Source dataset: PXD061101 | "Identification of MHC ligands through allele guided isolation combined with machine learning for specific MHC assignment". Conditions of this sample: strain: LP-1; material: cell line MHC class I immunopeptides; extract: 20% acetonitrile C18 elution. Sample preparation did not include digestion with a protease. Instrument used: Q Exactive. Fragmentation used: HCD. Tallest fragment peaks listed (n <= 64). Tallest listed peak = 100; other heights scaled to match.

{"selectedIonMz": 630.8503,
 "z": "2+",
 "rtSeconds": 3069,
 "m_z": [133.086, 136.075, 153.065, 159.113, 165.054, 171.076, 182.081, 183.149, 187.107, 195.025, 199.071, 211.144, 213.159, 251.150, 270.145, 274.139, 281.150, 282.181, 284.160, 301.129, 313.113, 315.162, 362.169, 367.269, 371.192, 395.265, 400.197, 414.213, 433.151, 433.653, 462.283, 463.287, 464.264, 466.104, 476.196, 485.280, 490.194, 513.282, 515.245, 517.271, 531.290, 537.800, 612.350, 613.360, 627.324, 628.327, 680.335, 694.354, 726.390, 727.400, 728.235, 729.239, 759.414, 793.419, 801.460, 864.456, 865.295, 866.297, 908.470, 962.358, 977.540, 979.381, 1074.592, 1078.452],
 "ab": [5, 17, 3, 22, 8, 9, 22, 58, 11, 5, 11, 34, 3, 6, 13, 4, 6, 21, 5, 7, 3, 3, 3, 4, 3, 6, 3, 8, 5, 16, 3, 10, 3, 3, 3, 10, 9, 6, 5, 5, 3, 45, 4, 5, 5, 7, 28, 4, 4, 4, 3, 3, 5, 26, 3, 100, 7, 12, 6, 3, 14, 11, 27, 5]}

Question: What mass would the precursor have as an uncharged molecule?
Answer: 1259.686 Da, which is the difference m/z − 1.00728 multiplied by 2.

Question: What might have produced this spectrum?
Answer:
#1 SVPIAIYRSPAS - very strong, 99%

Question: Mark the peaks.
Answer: 274.139 = y3 +PAS, 517.271 = y5 +RS, 680.335 = y6 +Y, 793.419 = y7 +I, 864.456 = y8 +A, 977.540 = y9 +I, 1074.592 = y10 +P, 537.800 = y10++, 187.107 = b2 +SV, 284.160 = b3 +P, 485.280 = b9-H2O++, 159.113 = a2, 183.149 = int(PI-CO), 211.144 = int(PI), 282.181 = int(PIA), 395.265 = int(PIAI), 136.075 = imm Y

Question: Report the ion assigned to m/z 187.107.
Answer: Assignment for m/z 187.107: b2, i.e. the first 2 residues (SV), charge 1+.

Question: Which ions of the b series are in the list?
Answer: b2 and b3.

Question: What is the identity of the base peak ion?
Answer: For m/z 864.456, the assignment is y8: the last 8 residues (AIYRSPAS), charge 1+.

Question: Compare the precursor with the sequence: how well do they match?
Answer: Calc. m/z 630.8510, error -1.1 ppm.